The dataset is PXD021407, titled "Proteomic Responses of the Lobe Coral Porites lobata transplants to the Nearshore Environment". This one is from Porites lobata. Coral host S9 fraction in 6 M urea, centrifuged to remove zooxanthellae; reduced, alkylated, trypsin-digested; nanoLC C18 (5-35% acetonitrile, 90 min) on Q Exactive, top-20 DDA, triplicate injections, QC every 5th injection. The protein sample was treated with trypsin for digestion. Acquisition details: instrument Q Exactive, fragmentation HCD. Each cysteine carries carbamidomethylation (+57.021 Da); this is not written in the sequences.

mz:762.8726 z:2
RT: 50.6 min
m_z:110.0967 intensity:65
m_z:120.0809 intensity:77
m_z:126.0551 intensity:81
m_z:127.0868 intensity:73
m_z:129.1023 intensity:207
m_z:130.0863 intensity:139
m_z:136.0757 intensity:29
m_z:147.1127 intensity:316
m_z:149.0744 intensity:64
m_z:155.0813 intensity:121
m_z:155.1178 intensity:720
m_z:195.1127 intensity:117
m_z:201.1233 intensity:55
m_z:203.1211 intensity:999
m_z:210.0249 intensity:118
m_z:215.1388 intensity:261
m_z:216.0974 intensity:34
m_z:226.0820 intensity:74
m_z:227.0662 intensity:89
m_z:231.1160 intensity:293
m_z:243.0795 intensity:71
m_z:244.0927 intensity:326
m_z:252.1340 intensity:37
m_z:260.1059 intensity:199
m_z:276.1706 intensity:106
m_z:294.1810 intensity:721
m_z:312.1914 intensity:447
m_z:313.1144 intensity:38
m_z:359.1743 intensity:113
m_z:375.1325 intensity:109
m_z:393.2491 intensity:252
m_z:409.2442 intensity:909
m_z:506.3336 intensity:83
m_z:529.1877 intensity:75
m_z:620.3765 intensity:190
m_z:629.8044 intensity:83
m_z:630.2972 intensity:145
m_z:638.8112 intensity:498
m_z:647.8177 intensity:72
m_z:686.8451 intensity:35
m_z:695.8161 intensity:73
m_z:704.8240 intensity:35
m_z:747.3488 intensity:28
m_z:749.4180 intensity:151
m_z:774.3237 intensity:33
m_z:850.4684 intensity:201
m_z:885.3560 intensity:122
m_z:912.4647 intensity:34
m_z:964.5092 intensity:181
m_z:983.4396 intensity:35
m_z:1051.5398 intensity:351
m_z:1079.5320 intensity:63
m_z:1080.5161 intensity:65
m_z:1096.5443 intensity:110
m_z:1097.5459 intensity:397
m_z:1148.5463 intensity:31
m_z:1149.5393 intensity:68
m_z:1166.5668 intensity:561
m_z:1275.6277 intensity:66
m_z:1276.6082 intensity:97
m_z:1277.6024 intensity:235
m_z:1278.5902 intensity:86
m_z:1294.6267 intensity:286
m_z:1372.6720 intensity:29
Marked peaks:
- 147.1127: y1 +K
- 294.1810: y2 +F
- 393.2491: y3 +V
- 506.3336: y4 +L
- 620.3765: y5 +N
- 749.4180: y6 +E
- 850.4684: y7 +T
- 964.5092: y8 +N
- 1051.5398: y9 +S
- 1166.5668: y10 +D
- 1294.6267: y11 +Q
- 647.8177: y11 2+
- 231.1160: b2 +VM
- 359.1743: b3 +Q
- 129.1023: y1-H2O
- 130.0863: y1-NH3
- 276.1706: y2-H2O
- 1149.5393: y10-NH3
- 1276.6082: y11-H2O
- 1277.6024: y11-NH3
- 638.8112: y11-H2O 2+
- 704.8240: y12-NH3 2+
- 203.1211: a2
- 216.0974: internal-NT
- 244.0927: internal-QD
- 260.1059: internal-MQ
- 375.1325: internal-MQD
- 120.0809: Imm-F
Top candidate: VMQDSNTENLVFK (99%)
Mods: none | Chemical formula: C65H105N17O23S | Monoisotopic mass: 1523.7290 Da | Precursor mass error: +1.1 ppm | Bonds covered: 11 of 12 | Neutral mass: 1523.731 Da | Residues the ladder does not order: V1-M2